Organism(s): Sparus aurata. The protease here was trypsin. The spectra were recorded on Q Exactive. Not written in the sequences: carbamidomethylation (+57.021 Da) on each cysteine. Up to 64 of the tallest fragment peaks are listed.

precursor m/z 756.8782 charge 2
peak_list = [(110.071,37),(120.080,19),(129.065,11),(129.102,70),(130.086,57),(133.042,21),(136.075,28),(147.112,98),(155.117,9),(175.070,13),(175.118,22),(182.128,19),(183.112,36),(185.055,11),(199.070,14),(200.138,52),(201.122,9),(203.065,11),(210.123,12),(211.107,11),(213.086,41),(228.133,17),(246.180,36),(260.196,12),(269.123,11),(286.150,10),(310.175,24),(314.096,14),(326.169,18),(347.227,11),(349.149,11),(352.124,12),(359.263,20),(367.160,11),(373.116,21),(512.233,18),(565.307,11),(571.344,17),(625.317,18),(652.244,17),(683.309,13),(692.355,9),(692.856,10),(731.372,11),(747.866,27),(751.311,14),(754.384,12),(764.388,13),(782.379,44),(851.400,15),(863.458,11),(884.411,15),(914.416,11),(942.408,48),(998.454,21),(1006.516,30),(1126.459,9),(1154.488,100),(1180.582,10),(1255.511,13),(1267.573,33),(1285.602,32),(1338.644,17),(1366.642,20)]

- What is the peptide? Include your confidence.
    QVSSLNMQLSDYK - very likely

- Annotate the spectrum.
  129.10: y1-18; 130.09: y1-17; 136.08: imm Y; 147.11: y1; 200.14: a2; 210.12: b2-18; 211.11: b2-17; 228.13: b2; 310.18: y2; 512.23: y4; 625.32: y5; 747.87: parent-18^2; 884.41: y7; 998.45: y8; 1285.60: y11
Probably co-isolated: ERFSYVCPDLVK (2+, m/z 756.88): 246.18: y2; 286.15: b2; 359.26: y3; 571.34: y5; 683.31: b5; 731.37: y6; 782.38: b6; 942.41: b7; 1154.49: b9; 1267.57: b10; 1366.64: b11